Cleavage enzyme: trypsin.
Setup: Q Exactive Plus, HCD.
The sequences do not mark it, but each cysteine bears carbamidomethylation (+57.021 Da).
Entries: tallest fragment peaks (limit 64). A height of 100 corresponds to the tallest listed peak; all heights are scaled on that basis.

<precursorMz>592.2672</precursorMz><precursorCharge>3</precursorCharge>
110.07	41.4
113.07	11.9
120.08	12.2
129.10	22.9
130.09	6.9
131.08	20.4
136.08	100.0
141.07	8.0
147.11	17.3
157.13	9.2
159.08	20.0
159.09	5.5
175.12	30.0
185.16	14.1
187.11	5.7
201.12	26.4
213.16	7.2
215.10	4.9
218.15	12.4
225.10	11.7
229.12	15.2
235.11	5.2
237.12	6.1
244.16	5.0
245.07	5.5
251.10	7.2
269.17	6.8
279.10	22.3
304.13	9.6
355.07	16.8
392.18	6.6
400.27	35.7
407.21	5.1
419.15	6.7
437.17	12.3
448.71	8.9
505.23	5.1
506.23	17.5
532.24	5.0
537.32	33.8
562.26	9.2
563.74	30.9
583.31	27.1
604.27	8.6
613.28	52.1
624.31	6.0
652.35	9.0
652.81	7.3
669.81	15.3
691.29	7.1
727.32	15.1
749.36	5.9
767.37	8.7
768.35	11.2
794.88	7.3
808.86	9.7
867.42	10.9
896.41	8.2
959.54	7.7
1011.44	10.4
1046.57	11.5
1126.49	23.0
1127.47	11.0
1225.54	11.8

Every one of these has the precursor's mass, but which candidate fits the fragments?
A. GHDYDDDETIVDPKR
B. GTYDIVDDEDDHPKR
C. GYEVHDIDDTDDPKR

Select B (GTYDIVDDEDDHPKR).

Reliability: 0.99
Annotated peaks: 110.07 (Imm-H), 131.08 (a2), 136.08 (Imm-Y), 141.07 (b2-H2O), 159.08 (b2), 175.12 (y1), 185.16 (internal-IV-CO), 187.11 (internal-VD-CO), 201.12 (internal-DI-CO), 213.16 (internal-IV), 215.10 (internal-VD), 229.12 (internal-DI), 245.07 (internal-DE), 251.10 (internal-YD-CO), 269.17 (y4 2+), 279.10 (internal-YD), 304.13 (b3-H2O), 392.18 (internal-YDI), 400.27 (y3), 419.15 (b4-H2O), 437.17 (b4), 448.71 (y7 2+), 506.23 (y8 2+), 532.24 (b5-H2O), 537.32 (y4), 563.74 (y9 2+), 604.27 (y10-H2O 2+), 613.28 (y10 2+), 652.35 (y5), 669.81 (y11 2+), 727.32 (y12 2+), 767.37 (y6), 808.86 (y13 2+), 1011.44 (y8), 1225.54 (y10)